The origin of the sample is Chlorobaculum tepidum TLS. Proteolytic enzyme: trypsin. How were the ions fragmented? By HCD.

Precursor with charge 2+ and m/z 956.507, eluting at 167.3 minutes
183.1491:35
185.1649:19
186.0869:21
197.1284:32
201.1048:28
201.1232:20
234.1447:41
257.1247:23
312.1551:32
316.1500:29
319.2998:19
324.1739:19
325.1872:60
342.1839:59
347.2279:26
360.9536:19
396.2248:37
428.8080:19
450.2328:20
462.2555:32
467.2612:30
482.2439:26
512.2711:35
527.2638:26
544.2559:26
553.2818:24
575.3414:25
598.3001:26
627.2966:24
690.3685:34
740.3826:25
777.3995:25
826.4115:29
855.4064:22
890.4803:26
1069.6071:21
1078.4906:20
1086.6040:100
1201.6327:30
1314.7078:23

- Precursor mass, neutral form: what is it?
  Take the m/z, subtract 1.00728, multiply what remains by 2, and you get 1910.999 Da.

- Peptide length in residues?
  18 amino acid residues.

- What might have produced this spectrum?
  MPLNAAIDPVLSDIDLSK, almost certain

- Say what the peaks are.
  y(10) 1086.6040, internal PLN 325.1872, b(3) 342.1839, y(2) 234.1447, internal PLNA 396.2248, internal PVLSD 512.2711, y(6) 690.3685, internal PV 197.1284, internal DPV 312.1551, y(4) 462.2555, internal PLNAA 467.2612, y(11) 1201.6327, internal LSD 316.1500, b(8) 826.4115, a(2) 201.1048, b(5) 527.2638, y(8) 890.4803, y(3) 347.2279, b(6) 598.3001, y(7) 777.3995, y(5) 575.3414, internal NAA 257.1247, y(12) 1314.7078, internal NA 186.0869, internal LS 201.1232, b(3)-H2O 324.1739

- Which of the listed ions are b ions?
  b3, b5, b6 and b8.